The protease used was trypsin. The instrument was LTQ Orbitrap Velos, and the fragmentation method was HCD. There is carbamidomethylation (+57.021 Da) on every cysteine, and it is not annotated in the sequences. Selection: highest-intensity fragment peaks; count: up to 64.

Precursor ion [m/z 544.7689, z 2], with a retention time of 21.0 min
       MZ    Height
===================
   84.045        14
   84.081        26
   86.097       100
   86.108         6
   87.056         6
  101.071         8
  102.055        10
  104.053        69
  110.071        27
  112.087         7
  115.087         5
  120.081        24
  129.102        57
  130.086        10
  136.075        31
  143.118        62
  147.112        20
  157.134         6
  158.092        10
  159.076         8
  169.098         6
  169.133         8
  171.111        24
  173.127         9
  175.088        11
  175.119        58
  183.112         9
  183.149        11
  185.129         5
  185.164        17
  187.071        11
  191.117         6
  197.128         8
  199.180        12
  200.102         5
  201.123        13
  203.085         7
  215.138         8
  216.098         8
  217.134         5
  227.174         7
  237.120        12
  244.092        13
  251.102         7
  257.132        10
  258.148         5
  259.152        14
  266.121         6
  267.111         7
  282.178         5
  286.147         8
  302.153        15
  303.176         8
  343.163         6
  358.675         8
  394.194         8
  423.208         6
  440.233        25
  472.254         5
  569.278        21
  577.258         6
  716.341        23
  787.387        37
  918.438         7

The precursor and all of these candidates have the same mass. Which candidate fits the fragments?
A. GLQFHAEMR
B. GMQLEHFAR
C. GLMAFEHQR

Candidate C: GLMAFEHQR. Match counts for b and y ions: 3 for A, 1 for B and 11 for C.

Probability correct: 0.99
Peak annotations: 84.045 [imm(E-H2O)], 86.097 [imm(L/I)], 101.071 [imm(Q)], 102.055 [imm(E)], 104.053 [imm(M)], 110.071 [imm(H)], 112.087 [imm(R-NH3)], 120.081 [imm(F)], 143.118 [a2], 158.092 [y1-NH3], 171.111 [b2], 175.088 [internal MA-CO], 175.119 [y1], 203.085 [internal MA], 286.147 [y2-NH3], 302.153 [b3], 303.176 [y2], 358.675 [y5^2+], 394.194 [y6^2+], 423.208 [y3-NH3], 440.233 [y3], 569.278 [y4], 716.341 [y5], 787.387 [y6], 918.438 [y7]